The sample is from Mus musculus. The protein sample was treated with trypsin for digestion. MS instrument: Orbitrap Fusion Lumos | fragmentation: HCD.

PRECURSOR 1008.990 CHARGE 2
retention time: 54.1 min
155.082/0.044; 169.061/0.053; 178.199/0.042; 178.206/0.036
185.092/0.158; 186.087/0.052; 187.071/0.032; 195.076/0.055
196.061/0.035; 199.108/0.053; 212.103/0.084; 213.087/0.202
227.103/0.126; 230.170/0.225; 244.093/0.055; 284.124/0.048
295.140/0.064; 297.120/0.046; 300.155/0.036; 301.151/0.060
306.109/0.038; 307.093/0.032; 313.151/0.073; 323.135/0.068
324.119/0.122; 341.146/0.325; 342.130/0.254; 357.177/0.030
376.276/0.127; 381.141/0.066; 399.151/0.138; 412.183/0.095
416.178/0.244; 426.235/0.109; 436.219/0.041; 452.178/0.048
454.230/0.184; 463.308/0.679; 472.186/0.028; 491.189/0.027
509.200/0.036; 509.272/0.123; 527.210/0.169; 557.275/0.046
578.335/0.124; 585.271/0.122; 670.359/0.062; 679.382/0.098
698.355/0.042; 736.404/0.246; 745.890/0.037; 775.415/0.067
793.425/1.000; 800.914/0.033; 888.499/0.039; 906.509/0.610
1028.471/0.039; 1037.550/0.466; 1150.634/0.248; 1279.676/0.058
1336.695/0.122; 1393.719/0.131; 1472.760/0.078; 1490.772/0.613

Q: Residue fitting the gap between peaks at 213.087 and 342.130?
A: The gap comes to 129.043. The residue that fits is glutamate (E), residue mass 129.043.

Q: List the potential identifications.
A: DPEGQPGGELMLGGTDSK(tmt), 99%

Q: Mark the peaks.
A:
* 376.276 = y1
* 463.308 = y2
* 578.335 = y3
* 679.382 = y4
* 736.404 = y5
* 793.425 = y6
* 906.509 = y7
* 1037.550 = y8
* 1150.634 = y9
* 1279.676 = y10
* 1336.695 = y11
* 1393.719 = y12
* 1490.772 = y13
* 745.890 = y13^2
* 213.087 = b2
* 342.130 = b3
* 399.151 = b4
* 527.210 = b5
* 775.415 = y6-H2O
* 888.499 = y7-H2O
* 1472.760 = y13-H2O
* 800.914 = y14-H2O^2
* 195.076 = b2-H2O
* 324.119 = b3-H2O
* 381.141 = b4-H2O
* 509.200 = b5-H2O
* 185.092 = a2
* 155.082 = internal PG
* 169.061 = internal EG-H2O
* 186.087 = internal GQ
* 187.071 = internal EG
* 199.108 = internal PE-CO
* 212.103 = internal PGG
* 227.103 = internal PE
* 244.093 = internal GGE
* 284.124 = internal PEG
* 300.155 = internal GEL
* 341.146 = internal PGGE
* 357.177 = internal GGEL
* 412.183 = internal PEGQ
* 454.230 = internal PGGEL
* 585.271 = internal PGGELM
* 230.170 = tag ion